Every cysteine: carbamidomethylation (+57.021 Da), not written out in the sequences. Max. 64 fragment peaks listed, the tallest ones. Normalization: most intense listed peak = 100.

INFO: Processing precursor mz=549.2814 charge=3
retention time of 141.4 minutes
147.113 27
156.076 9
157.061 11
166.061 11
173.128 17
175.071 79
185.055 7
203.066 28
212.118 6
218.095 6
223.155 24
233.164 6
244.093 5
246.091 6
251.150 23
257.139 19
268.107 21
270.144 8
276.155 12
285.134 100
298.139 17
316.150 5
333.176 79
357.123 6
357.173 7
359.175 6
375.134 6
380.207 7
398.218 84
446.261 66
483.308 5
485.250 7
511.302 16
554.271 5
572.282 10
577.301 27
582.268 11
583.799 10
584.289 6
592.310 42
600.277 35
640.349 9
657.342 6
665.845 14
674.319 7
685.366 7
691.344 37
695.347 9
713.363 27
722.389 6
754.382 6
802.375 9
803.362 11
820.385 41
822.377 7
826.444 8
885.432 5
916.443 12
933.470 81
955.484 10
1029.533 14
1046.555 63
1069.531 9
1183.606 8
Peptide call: DSIFHILENMLGEK, 0.99
Theoretical neutral mass: 1644.8181 Da
Precursor mass error: +2.6 ppm
Share of listed intensity explained: 88%
Cleavages seen: 12 of 13
Residues whose order the peaks leave open: D1-S2
Peak assignments:
* 147.113 = y(1)
* 276.155 = y(2)
* 333.176 = y(3)
* 446.261 = y(4)
* 577.301 = y(5)
* 691.344 = y(6)
* 820.385 = y(7)
* 933.470 = y(8)
* 1046.555 = y(9)
* 1183.606 = y(10)
* 592.310 = y(10)^2
* 665.845 = y(11)^2
* 722.389 = y(12)^2
* 203.066 = b(2)
* 316.150 = b(3)
* 600.277 = b(5)
* 713.363 = b(6)
* 826.444 = b(7)
* 955.484 = b(8)
* 1069.531 = b(9)
* 674.319 = y(6)-NH3
* 802.375 = y(7)-H2O
* 803.362 = y(7)-NH3
* 916.443 = y(8)-NH3
* 1029.533 = y(9)-NH3
* 583.799 = y(10)-NH3^2
* 185.055 = b(2)-H2O
* 298.139 = b(3)-H2O
* 582.268 = b(5)-H2O
* 695.347 = b(6)-H2O
* 175.071 = a(2)
* 572.282 = a(5)
* 685.366 = a(6)
* 218.095 = NM-CO internal
* 223.155 = HI-CO internal
* 244.093 = EN internal
* 246.091 = NM internal
* 251.150 = HI internal
* 257.139 = FH-CO internal
* 285.134 = FH internal
* 357.123 = ENM-H2O internal
* 359.175 = NML internal
* 375.134 = ENM internal
* 398.218 = IFH internal
* 485.250 = SIFH internal
* 511.302 = IFHI internal

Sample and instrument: Sample conditions: organism: Bdellovibrio bacteriovorus; material: cells; extract: whole cell extract; method: Q Exactive, HCD, 120 min gradient. Digestion of the proteins employed trypsin. The technique used to fragment the peptides was HCD.